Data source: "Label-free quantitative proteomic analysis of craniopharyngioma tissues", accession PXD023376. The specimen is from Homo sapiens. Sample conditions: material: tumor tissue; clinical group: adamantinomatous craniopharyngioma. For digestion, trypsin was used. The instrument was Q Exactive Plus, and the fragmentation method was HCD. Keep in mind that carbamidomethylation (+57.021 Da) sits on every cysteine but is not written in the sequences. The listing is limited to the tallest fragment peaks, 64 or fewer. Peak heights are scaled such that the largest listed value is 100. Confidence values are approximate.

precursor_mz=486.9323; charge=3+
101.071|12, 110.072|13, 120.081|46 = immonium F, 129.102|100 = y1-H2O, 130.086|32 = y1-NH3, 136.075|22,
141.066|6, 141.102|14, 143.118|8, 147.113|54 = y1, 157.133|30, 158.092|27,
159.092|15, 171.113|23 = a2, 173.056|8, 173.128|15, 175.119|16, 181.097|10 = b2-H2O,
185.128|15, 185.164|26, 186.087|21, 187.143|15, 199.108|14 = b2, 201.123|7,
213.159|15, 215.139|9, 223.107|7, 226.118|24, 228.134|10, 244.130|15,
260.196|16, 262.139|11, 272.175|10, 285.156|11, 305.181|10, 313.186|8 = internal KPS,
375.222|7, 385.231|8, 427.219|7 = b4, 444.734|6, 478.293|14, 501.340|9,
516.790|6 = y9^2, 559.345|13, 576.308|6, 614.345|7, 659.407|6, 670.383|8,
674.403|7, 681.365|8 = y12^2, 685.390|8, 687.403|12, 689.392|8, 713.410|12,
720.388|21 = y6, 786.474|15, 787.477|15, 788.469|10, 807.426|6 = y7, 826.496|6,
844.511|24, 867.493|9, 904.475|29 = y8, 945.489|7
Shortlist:
1. PTLDKPSPETFVK - confident
Elemental formula: C67H107N15O21; Calculated monoisotopic mass: 1457.7766 Da; Error: -1.0 ppm; Intensity explained: 37%; Protein match: Very-long-chain 3-oxoacyl-CoA reductase (HSD17B12, Q53GQ0); Protein's organism: Homo sapiens